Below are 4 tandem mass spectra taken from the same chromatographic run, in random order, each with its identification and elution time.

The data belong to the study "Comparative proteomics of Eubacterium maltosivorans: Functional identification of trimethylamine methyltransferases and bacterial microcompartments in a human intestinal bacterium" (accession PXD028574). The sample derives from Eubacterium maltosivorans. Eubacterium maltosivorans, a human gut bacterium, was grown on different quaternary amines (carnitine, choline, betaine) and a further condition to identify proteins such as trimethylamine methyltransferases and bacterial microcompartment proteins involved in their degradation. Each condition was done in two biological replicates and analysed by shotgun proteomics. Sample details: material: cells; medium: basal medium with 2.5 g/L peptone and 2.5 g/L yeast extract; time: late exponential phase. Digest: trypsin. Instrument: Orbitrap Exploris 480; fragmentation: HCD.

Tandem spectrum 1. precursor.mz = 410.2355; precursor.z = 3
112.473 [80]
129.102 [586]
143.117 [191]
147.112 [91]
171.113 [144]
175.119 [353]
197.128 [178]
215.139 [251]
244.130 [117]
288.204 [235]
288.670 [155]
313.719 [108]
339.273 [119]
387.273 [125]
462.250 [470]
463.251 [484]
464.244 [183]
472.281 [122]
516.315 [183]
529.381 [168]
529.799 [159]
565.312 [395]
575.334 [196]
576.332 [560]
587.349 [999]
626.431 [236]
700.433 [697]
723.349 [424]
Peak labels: y1 at 175.119; y3 at 387.273; y4 at 516.315; y5 at 587.349; y6 at 700.433; y8^2+ at 472.281; y9^2+ at 529.799; y10^2+ at 565.312; b2 at 171.113; a2 at 143.117; int(DK) at 244.130
Likeliest peptide: VADDKIAELVR (confident)
Elution time: 19.5 minutes

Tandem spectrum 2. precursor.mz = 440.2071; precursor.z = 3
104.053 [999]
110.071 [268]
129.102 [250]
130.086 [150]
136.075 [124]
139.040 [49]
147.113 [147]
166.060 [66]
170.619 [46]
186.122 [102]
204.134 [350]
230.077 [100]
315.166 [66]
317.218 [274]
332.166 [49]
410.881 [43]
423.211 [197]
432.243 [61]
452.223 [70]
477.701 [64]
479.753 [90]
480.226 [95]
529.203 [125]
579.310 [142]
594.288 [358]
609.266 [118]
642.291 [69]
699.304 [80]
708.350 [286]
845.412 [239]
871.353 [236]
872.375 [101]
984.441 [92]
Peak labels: y1 at 147.113; y2 at 204.134; y3 at 317.218; y4 at 432.243; y5 at 579.310; y6 at 708.350; y7 at 845.412; y7^2+ at 423.211; y8^2+ at 479.753; y11^2+ at 594.288; y1-H2O at 129.102; y1-NH3 at 130.086; y2-H2O at 186.122; int(GGD) at 230.077; int(HEFD) at 529.203; M immonium at 104.053; H immonium at 110.071
Likeliest peptide: MGGDIHEFDLGK (confident)
Elution time: 20.7 minutes

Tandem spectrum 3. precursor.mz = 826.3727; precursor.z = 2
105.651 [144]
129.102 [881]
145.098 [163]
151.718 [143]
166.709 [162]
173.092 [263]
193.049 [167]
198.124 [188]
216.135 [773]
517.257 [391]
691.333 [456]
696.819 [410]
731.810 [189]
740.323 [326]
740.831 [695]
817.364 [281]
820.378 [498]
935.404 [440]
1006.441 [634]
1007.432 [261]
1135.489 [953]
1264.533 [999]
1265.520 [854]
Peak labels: y6 at 691.333; y7 at 820.378; y8 at 935.404; y9 at 1006.441; y10 at 1135.489; y11 at 1264.533; y12^2+ at 696.819; y13^2+ at 740.323; b2 at 173.092; b5 at 517.257; y13-NH3^2+ at 731.810; a2 at 145.098; prec-H2O^2+ at 817.364; int(SK-H2O) at 198.124; int(SK) at 216.135
Likeliest peptide: TASKEEADEACGWVR (confident)
Elution time: 17.1 minutes

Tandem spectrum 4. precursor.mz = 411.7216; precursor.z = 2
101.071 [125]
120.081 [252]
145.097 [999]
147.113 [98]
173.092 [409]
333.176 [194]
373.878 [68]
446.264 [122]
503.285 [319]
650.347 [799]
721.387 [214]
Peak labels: y1 at 147.113; y3 at 333.176; y4 at 446.264; y5 at 503.285; y6 at 650.347; y7 at 721.387; b2 at 173.092; a2 at 145.097; F immonium at 120.081
Likeliest peptide: TAFGIGEK (confident)
Elution time: 13.7 minutes